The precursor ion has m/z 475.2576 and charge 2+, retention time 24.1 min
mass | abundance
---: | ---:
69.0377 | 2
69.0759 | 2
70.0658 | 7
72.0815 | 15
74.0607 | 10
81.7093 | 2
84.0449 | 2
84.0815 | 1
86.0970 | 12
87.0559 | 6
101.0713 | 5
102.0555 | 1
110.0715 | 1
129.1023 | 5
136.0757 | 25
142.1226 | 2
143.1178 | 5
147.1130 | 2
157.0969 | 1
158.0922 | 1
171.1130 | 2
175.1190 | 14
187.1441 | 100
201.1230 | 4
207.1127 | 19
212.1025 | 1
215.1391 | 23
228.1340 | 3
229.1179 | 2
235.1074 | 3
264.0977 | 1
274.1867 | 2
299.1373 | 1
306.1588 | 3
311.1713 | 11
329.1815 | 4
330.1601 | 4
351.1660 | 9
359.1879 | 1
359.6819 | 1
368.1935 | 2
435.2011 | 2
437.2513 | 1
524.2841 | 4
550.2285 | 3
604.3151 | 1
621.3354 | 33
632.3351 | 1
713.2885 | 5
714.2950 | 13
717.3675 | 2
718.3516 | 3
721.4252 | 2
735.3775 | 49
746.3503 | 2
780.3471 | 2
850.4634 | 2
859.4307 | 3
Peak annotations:
70.0658 → Imm-P
72.0815 → Imm-V
74.0607 → a1
86.0970 → Imm-L/I
87.0559 → Imm-N
136.0757 → Imm-Y
158.0922 → y1-NH3
175.1190 → y1
187.1441 → a2
212.1025 → int(NP)
215.1391 → b2
228.1340 → int(IN)
274.1867 → y2
299.1373 → int(NPS)
311.1713 → y5²⁺
329.1815 → b3
359.1879 → y6-H2O²⁺
359.6819 → y6-NH3²⁺
368.1935 → y6²⁺
437.2513 → y3
524.2841 → y4
604.3151 → y5-NH3
621.3354 → y5
717.3675 → y6-H2O
718.3516 → y6-NH3
735.3775 → y6
First choice: TINPSYVR (confidence 0.99)
Modifications: none
Molecular formula: C42H68N12O13
Monoisotopic mass: 948.5029 Da
Precursor mass error: -2.3 ppm
Intensity explained: 74%
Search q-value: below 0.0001
Order not fixed by the main ion series: T1-I2

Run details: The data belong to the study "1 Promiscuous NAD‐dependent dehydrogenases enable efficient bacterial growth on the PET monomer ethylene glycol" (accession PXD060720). The sample was sourced from Paracoccus denitrificans SD1. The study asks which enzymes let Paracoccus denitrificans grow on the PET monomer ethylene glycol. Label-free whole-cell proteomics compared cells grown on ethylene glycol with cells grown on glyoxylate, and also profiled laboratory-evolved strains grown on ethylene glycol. Experimental condition: material: cells. Digestion was done with trypsin. Instrument: Orbitrap Exploris 480 (fragmentation by HCD).